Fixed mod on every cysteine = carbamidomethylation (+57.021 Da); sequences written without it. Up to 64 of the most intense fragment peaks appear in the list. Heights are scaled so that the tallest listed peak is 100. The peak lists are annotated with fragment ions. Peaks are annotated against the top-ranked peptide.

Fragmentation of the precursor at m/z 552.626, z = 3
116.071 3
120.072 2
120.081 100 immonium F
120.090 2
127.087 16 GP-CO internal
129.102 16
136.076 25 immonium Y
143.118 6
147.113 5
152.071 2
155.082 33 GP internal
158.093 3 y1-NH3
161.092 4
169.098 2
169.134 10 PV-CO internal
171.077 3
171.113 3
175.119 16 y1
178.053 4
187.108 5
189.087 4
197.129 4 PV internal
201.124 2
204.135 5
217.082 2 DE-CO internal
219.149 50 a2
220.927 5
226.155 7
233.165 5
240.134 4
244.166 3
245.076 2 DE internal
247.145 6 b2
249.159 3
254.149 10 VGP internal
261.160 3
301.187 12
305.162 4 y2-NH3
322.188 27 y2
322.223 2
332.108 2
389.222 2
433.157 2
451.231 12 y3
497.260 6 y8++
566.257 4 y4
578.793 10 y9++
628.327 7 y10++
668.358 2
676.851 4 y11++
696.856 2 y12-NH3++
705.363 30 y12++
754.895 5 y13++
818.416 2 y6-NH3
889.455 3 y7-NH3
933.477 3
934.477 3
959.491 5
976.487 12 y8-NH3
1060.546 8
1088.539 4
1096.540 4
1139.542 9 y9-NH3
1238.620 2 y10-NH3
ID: FVGPVYSAIRDEFR (prob. 0.99)
Mods: none; Matched intensity: 74%; From protein: Peptidase A1 domain-containing protein (LOC100809988, I1JGY9); Residues: 339-352; Organism: Glycine max; Residues whose order the peaks leave open: S7-R10

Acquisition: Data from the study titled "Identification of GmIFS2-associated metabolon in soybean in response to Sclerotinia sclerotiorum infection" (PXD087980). The sample was sourced from Glycine max. Sample conditions: strain: Williams 82; material: stem; genotype: GmIFS2-YFP transgenic; treatment: Sclerotinia sclerotiorum infection; extract: anti-GFP co-immunoprecipitation. Digestion enzyme: trypsin. Instrument | Q Exactive.